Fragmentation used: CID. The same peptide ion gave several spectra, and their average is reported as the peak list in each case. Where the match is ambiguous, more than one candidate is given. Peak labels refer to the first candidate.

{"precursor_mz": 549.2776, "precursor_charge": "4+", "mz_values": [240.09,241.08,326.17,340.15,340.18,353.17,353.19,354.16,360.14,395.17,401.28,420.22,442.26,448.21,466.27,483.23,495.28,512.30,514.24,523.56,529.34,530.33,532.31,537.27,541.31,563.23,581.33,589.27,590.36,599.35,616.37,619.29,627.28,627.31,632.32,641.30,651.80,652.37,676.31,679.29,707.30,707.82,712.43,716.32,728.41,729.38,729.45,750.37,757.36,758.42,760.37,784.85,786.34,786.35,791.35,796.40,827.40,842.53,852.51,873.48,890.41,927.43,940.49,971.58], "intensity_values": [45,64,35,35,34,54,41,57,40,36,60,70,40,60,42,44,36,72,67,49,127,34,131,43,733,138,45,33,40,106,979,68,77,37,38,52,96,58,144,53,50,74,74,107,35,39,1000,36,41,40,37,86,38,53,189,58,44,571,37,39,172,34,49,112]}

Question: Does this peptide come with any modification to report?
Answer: No, none.

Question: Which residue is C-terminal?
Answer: R = arginine.

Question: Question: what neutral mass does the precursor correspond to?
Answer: (m/z − 1.00728) × 4 = 2193.081 Da.

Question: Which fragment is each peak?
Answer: 448.21 [y4] | 495.28 [b5-H2O] | 514.24 [y9^2] | 523.56 [y14^3] | 563.23 [y5] | 651.80 [y12^2] | 676.31 [y6] | 707.82 [y13-NH3^2] | 716.32 [y13^2] | 784.85 [y14^2] | 791.35 [y7] | 890.41 [y8] | 927.43 [y17^2]

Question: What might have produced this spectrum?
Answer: QVLATLHEAGFHVDIDASDR
Match probability: 99%

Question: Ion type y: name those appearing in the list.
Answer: y4, y5, y6, y7, y8, y9, y12, y13, y14 and y17.

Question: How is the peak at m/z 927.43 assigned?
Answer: m/z 927.43 represents y17^2, namely the last 17 residues (ATLHEAGFHVDIDASDR), charge 2+.